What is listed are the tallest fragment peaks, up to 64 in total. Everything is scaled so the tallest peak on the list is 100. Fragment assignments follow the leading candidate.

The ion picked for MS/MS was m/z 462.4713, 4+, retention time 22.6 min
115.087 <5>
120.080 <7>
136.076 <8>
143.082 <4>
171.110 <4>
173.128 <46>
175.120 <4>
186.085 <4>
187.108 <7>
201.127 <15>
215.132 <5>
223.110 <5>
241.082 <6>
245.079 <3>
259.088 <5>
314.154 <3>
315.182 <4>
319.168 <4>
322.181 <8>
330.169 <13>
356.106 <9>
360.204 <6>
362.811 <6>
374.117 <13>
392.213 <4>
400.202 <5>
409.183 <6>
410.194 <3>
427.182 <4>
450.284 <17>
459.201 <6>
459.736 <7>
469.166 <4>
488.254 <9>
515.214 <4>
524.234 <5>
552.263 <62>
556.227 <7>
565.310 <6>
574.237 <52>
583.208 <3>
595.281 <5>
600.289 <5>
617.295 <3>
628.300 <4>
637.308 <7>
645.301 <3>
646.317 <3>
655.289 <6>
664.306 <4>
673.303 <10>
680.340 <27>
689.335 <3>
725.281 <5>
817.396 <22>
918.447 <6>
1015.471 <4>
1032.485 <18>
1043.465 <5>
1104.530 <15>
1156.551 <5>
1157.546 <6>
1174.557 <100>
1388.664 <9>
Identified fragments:
| m/z | ion |
|---|---|
| 450.28 | y3 +FRK |
| 565.31 | y4 +D |
| 680.34 | y5 +D |
| 817.40 | y6 +H |
| 918.45 | y7 +T |
| 1032.49 | y8 +N |
| 552.26 | y9^2 +A |
| 1174.56 | y10 +A |
| 637.31 | y11^2 +V |
| 1388.66 | y12 +D |
| 201.13 | b2 +SL |
| 330.17 | b3 +E |
| 459.20 | b4 +E |
| 574.24 | b5 +D |
| 673.30 | b6 +V |
| 400.20 | y6-H2O^2 |
| 1015.47 | y8-NH3 |
| 1156.55 | y10-H2O |
| 1157.55 | y10-NH3 |
| 556.23 | b5-H2O |
| 655.29 | b6-H2O |
| 173.13 | a2 |
| 115.09 | internal-AA-CO |
| 143.08 | internal-AA |
| 186.09 | internal-AN |
| 245.08 | internal-ED |
| 356.11 | internal-EED-H2O |
| 374.12 | internal-EED |
| 469.17 | internal-THDD |
| 120.08 | Imm-F |
Shortlist: {"SLEEDVAANTHDDFRK": 0.99}
Molecular formula: C77H119N23O30; Precursor mass error: +3.7 ppm; Bonds covered: 12 of 15; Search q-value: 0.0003; Protein: Annexin (E5676_scaffold475G002990, A0A5A7SVT2); Measured neutral mass: 1845.856 Da; Stretches of unproven order: S1-L2, F14-K16

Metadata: The analysed material came from Cucumis melo var. momordica. Sample conditions: material: phloem sap extracellular vesicles. Digest: trypsin. For these measurements the instrument was TripleTOF 5600.